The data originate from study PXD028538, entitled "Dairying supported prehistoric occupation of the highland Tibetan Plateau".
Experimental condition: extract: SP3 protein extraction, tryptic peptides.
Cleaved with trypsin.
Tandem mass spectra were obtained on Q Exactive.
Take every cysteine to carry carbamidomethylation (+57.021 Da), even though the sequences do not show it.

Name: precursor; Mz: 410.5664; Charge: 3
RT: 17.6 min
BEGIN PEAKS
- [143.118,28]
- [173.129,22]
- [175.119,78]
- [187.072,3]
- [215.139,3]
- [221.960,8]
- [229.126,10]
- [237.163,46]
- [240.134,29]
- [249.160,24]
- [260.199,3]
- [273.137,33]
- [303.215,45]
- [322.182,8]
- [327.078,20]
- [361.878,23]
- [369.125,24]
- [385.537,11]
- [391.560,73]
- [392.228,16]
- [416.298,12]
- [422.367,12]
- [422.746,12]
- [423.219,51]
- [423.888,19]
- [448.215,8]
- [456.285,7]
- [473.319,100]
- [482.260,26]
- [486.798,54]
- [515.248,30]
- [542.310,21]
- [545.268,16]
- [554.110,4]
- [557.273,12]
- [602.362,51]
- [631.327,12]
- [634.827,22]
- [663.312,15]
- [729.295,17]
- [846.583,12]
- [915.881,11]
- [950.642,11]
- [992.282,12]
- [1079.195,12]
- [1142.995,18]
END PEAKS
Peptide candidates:
#1 GAEKQ(deam)IEGIKR: 0.99
Modifications: deamidation on Q5 | Monoisotopic mass: 1228.6776 Da | Share of listed intensity explained: 49% | Bond coverage: 9 of 10 | Measured neutral mass: 1228.677 Da | Residues the ladder does not order: A2-E3
Peak identities: 175.119 -> y1; 187.072 -> int. EG; 237.163 -> y4++; 303.215 -> y2; 391.560 -> y10+++; 416.298 -> y3; 422.746 -> y7++; 473.319 -> y4; 486.798 -> y8++; 515.248 -> b5; 542.310 -> y9-H2O++; 602.362 -> y5